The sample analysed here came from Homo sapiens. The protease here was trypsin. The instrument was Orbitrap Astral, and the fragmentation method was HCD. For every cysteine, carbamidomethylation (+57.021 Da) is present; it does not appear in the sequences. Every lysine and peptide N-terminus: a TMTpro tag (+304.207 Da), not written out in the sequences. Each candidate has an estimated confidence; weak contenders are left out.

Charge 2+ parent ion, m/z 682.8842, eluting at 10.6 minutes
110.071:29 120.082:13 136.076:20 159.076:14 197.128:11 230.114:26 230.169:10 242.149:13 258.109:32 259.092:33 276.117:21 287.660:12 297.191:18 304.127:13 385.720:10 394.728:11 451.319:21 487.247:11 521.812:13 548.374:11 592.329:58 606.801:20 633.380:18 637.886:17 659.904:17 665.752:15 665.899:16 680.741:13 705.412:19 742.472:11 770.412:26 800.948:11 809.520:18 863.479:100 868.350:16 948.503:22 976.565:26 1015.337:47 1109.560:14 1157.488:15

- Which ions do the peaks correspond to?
  * 863.479 = b6
* 592.329 = b3
* 259.092 = y2-NH3
* 258.109 = y2-H2O
* 976.565 = b7
* 276.117 = y2
* 705.412 = b4

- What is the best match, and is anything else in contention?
  - GETITGLLQE - confident, 99%

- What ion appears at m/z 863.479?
  m/z 863.479: b6, the first 6 residues (GETITG), charge 1+.

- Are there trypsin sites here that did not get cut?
  Missed cleavages: none.

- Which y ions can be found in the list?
  y2.